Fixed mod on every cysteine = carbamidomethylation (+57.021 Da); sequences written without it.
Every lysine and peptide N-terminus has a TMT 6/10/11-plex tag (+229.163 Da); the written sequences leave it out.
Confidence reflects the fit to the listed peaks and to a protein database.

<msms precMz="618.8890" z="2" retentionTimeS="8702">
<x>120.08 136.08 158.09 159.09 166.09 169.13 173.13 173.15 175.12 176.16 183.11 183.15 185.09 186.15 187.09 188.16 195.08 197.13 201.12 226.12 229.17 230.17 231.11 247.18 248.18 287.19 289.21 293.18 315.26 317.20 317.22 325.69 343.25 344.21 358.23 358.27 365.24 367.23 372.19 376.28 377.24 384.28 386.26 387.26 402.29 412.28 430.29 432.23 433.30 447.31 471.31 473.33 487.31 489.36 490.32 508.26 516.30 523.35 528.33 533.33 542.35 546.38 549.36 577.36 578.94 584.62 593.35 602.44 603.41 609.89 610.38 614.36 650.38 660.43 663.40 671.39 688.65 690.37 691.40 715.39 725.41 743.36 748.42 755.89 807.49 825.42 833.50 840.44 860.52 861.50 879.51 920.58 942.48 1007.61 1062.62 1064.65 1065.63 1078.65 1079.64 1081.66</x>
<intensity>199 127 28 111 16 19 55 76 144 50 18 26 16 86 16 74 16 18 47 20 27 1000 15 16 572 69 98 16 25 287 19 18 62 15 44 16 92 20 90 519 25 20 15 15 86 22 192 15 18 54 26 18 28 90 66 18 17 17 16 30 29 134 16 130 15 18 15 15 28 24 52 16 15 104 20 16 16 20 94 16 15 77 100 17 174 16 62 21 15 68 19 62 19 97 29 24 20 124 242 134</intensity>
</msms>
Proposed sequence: SIFNGLK - almost certain
Modified residues: only the fixed ones | Formula: C52[13C]8H99N11[15N]2O14 | Precursor mass error: -0.7 ppm | Bonds covered: 6 of 6 | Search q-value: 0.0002 | Protein: D-ribitol-5-phosphate cytidylyltransferase (CRPPA, A4D126) | Location: 129-135 | Measured neutral mass: 1235.763 Da
Peak labels: {"Imm-F": 120.08, "tag ion": 230.17, "a1": 289.21, "b1": 317.20, "y1-H2O": 358.27, "y1": 376.28, "a2": 402.29, "b2-H2O": 412.28, "b2": 430.29, "int. IFNG": 432.23, "y2": 489.36, "y3": 546.38, "a3": 549.36, "b3": 577.36, "prec-H2O^2": 609.89, "prec-NH3^2": 610.38, "y4": 660.43, "a4": 663.40, "b4": 691.40, "b5": 748.42, "y5": 807.49, "a6": 833.50, "b6": 861.50, "y6": 920.58}

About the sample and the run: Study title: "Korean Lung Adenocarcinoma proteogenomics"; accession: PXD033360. Sampled organism(s): Homo sapiens. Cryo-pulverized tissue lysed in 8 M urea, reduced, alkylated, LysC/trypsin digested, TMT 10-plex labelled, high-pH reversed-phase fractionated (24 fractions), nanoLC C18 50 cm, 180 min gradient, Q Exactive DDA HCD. The sample: material: lung tissue; clinical group: never-smoker lung adenocarcinoma without EGFR or ALK alteration; extract: tryptic peptides, high-pH reversed-phase fraction, global proteome; fraction: 4. The digesting enzyme was trypsin. Instrument used: Q Exactive. Fragmentation used: HCD.